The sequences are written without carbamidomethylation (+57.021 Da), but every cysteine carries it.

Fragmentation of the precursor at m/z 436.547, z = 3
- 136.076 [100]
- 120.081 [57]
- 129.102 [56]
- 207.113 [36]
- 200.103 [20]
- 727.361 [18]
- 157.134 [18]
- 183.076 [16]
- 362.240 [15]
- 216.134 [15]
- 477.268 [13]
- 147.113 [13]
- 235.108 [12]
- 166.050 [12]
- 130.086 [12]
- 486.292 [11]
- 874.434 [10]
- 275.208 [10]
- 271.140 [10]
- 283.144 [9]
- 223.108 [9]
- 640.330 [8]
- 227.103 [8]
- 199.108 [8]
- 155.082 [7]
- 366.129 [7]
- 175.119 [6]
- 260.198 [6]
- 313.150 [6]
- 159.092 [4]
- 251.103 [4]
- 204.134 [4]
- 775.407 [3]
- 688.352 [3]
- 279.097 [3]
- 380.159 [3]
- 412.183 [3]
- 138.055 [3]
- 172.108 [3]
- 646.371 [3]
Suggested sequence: AQAYFSYDSKK (prob. 99%)
Modified residues: none
Molecular formula: C60H86N14O19
Explained intensity: 80%
Cleavages seen: 9 of 10
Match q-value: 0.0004
Species: Treponema denticola
Interpreted peaks:
- 136.076 [100] [imm Y]
- 120.081 [57] [imm F]
- 129.102 [56] [y1-H2O]
- 207.113 [36] [internal AY-CO]
- 200.103 [20] [b2]
- 727.361 [18] [y6]
- 157.134 [18] [none]
- 183.076 [16] [b2-NH3]
- 362.240 [15] [y3]
- 216.134 [15] [internal SK]
- 477.268 [13] [y4]
- 147.113 [13] [y1]
- 235.108 [12] [internal AY]
- 166.050 [12] [none]
- 130.086 [12] [y1-NH3]
- 486.292 [11] [none]
- 874.434 [10] [y7]
- 275.208 [10] [y2]
- 271.140 [10] [b3]
- 283.144 [9] [none]
- 223.108 [9] [internal SY-CO]
- 640.330 [8] [y5]
- 227.103 [8] [none]
- 199.108 [8] [none]
- 155.082 [7] [none]
- 366.129 [7] [internal SYD]
- 175.119 [6] [none]
- 260.198 [6] [none]
- 313.150 [6] [none]
- 159.092 [4] [none]
- 251.103 [4] [internal SY]
- 204.134 [4] [none]
- 775.407 [3] [none]
- 688.352 [3] [none]
- 279.097 [3] [internal YD]
- 380.159 [3] [none]
- 412.183 [3] [none]
- 138.055 [3] [none]
- 172.108 [3] [a2]
- 646.371 [3] [none]

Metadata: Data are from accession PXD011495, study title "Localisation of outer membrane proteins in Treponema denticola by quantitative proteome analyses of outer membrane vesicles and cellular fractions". The analysed material came from Treponema denticola ATCC 35405. Recorded for this sample: strain: ATCC 35405. The digestion used trypsin. Acquisition was done on Q Exactive.